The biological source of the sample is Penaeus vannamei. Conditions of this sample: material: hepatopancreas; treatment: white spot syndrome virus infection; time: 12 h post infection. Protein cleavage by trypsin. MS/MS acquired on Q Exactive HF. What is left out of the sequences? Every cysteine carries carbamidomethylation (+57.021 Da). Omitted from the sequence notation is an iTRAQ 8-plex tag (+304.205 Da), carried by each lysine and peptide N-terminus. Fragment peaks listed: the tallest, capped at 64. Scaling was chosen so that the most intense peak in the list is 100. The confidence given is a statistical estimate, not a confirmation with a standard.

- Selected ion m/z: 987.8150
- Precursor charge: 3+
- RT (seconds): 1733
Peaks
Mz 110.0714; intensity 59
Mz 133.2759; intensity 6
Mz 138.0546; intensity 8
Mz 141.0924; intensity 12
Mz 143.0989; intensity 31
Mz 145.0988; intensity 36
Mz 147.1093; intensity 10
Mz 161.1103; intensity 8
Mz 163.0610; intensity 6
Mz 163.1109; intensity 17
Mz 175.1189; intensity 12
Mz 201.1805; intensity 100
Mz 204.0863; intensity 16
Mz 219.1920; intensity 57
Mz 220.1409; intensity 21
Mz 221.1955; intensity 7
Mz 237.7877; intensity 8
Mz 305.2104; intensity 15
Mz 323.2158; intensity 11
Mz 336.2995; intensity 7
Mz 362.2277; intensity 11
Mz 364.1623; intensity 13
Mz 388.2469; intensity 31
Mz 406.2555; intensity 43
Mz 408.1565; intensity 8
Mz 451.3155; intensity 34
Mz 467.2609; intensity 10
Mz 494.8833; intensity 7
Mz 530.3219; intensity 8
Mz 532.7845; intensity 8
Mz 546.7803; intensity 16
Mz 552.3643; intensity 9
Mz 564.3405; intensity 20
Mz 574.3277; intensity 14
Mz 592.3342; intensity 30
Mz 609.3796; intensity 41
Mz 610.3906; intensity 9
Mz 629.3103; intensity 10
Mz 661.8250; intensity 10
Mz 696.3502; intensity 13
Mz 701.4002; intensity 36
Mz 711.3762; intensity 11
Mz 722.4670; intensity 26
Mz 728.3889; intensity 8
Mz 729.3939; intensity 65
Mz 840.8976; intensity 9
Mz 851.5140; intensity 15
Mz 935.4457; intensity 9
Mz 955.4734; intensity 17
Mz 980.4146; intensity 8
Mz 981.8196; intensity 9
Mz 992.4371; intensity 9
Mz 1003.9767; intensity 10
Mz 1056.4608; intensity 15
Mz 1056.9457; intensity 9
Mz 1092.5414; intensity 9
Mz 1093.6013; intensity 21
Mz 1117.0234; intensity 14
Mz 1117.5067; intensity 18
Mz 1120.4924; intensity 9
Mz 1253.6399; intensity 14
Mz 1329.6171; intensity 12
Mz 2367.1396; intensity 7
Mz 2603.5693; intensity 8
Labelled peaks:
y1	451.3155
y2	552.3643
y3	609.3796
y4	722.4670
y5	851.5140
y7	1093.6013
y8	1253.6399
y13^2	935.4457
y14^2	1003.9767
y16^2	1117.0234
b1	406.2555
b2	592.3342
b3	729.3939
b5	955.4734
b6	1092.5414
b6^2	546.7803
b15^2	1120.4924
b2-18	574.3277
b3-18	711.3762
b8-18^2	661.8250
a2	564.3405
a3	701.4002
p-18^3	981.8196
HPE internal	364.1623
immonium H	110.0714
cleaved tag	305.2104
Peptide: TWHPEHFTCAHCNQELGTK (prob. 0.99)
Modified residues: only the fixed ones
Calculated monoisotopic mass: 2960.4271 Da
Share of listed intensity explained: 49%
Backbone bonds with an ion: 12 of 18
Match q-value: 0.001
Protein match: Putative leupaxin isoform X1 (C7M84_023725, A0A3R7QYB5)
Position in protein: 220-238
Taxon: Penaeus vannamei
Measured neutral mass: 2960.423 Da
Order not shown by the fragments: P4-E5, F7-H11, N13-Q14